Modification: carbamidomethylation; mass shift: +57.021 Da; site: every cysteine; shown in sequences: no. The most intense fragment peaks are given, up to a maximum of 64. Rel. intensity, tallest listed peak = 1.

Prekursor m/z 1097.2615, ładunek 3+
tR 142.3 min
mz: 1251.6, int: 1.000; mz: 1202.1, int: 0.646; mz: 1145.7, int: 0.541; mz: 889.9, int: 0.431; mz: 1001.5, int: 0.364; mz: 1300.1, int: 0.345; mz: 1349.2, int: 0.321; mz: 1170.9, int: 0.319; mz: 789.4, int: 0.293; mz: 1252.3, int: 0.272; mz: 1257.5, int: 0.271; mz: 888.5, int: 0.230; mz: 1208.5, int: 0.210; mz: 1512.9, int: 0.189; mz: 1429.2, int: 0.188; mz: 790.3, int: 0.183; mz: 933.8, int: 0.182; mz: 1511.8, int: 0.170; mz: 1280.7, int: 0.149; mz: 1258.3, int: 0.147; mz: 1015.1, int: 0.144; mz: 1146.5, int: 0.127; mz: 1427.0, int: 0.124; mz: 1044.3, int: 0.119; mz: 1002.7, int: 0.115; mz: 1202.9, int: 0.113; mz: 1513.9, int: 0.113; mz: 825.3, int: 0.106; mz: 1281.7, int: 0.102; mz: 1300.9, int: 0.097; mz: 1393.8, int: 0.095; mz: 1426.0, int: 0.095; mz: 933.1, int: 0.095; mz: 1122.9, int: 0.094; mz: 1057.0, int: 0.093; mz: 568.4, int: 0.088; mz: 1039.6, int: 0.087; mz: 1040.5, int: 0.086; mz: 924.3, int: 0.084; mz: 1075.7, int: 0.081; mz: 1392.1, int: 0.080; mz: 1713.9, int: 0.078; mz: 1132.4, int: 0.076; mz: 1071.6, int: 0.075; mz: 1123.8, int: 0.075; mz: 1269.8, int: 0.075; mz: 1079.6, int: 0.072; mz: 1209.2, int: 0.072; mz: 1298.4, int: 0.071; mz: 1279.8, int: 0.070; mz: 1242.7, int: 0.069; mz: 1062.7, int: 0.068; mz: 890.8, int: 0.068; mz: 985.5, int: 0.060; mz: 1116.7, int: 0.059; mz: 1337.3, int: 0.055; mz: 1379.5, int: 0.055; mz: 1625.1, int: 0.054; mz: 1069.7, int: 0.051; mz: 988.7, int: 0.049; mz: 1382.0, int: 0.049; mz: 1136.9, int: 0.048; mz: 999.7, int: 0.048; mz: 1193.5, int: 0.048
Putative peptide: VAVAGGIKPDTIKDIVAESPDLVIVGGGIANADD (fairly confident)
Elemental formula: C144H241N37O50
Bonds covered: 10 of 33
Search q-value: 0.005
Organism: Staphylococcus aureus
Measured neutral mass: 3288.763 Da
Specificity: one end was not made by the enzyme
Residues whose order the peaks leave open: V1-I7, K8-I12, K13-A17, P20-V23, G27-A30, N31-D34
Marked peaks: 568.4 b7, 789.4 y9, 790.3 y9 isotope, 825.3 b17++, 888.5 y10, 889.9 b18++, 924.3 b19-H2O++, 933.1 b19++, 1001.5 y11, 1002.7 y11 isotope, 1075.7 y22-H2O++, 1122.9 b12, 1123.8 b12 isotope, 1202.1 b24++, 1251.6 b25++, 1279.8 b26++, 1426.0 y15, 1429.2 b30++, 1512.9 y16, 1513.9 y16 isotope

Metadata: The specimen is from Staphylococcus aureus subsp. aureus str. Newman. The sample: strain: Newman; material: cells; medium: chemically defined medium without methionine; treatment: methionine addition after methionine deprivation; dose: 10 mM methionine; time: 240 min after methionine addition; method: Orbitrap Elite, label-free. Peptides were produced with trypsin as the protease. How were the ions fragmented? By CID. Fragments were measured at unit resolution, so match them within 0.5 m/z.